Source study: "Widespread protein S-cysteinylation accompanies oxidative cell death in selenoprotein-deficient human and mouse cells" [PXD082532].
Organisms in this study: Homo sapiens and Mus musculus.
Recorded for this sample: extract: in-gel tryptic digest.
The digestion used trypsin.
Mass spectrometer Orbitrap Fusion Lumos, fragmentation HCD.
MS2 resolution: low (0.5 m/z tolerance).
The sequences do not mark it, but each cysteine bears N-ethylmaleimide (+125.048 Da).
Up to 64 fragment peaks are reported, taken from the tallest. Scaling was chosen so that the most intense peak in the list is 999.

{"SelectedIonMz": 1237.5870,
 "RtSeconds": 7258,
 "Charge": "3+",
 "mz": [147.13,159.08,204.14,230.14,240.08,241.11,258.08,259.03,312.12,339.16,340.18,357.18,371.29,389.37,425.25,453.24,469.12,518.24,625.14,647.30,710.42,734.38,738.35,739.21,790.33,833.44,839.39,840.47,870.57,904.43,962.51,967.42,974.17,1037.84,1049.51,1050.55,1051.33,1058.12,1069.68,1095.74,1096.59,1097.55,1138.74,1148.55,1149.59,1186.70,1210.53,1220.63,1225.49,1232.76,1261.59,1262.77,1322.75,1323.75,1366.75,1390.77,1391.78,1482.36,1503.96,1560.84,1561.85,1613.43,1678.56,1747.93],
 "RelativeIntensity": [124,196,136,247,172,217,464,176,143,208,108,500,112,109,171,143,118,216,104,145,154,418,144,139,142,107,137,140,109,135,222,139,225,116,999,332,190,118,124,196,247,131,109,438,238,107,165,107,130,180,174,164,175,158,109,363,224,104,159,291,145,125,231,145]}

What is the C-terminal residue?
Lysine, K.

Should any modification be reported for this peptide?
None to report.

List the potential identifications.
1. QEVIQEEEEIIHEDNEWGIELVSEVSEEELK (prob. 99%)

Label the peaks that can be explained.
  1049.51 y9
  357.18 b3
  258.08 b2
  1148.55 y10
  734.38 y6
  1390.77 y12
  1050.55 y9 isotope
  1560.84 y14
  230.14 a2
  1149.59 y10 isotope
  974.17 b16-H2O++
  1391.78 y12 isotope
  962.51 y8
  241.11 b2-NH3
  518.24 y4
  339.16 b3-H2O
  1095.74 b18-H2O++
  159.08 imm W
  1322.75 b22-H2O++ or b11-H2O
  1261.59 y11
  240.08 b2-H2O
  1210.53 b10-NH3
  1262.77 y11 isotope
  710.42 b6-NH3
  647.30 y5
  1561.85 y14 isotope
  453.24 b4-NH3
  967.42 b8-H2O
  839.39 b7-NH3
  1225.49 b20++
  147.13 y1
  371.29 y3-H2O
  389.37 y3
  833.44 y7

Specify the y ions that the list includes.
y1, y3, y4, y5, y6, y7, y8, y9, y10, y11, y12 and y14.